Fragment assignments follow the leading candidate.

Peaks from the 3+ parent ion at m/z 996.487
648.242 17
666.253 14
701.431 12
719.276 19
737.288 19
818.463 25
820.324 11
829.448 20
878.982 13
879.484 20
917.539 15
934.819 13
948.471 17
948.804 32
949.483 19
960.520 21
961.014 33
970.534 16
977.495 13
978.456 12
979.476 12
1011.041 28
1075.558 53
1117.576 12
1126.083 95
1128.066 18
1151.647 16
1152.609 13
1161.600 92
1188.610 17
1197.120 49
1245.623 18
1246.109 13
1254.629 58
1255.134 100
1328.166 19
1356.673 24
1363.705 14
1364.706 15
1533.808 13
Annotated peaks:
701.431,y6
829.448,y15++
878.982,y16++
960.520,y17++
1011.041,y18++
1075.558,y19++
1126.083,y20++
1161.600,y21++
1197.120,y22++
1254.629,y23++
1328.166,y24++
948.471,y26+++
666.253,b7
737.288,b8
1117.576,y20-NH3++
1188.610,y22-NH3++
1245.623,y23-H2O++
1246.109,y23-NH3++
648.242,b7-H2O
719.276,b8-H2O
820.324,b9-H2O
879.484,y16++ 13C
948.804,y26+++ 13C
961.014,y17++ 13C
1255.134,y23++ 13C
Best hit: GSMGFDAATETYVDMIQAGIIDPTKVTR
Confidence: 90%
Modified residues: none | Intensity explained: 77% | Bond coverage: 12 of 27

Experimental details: Digestion protease: trypsin. These are CID spectra acquired on LTQ Orbitrap Velos.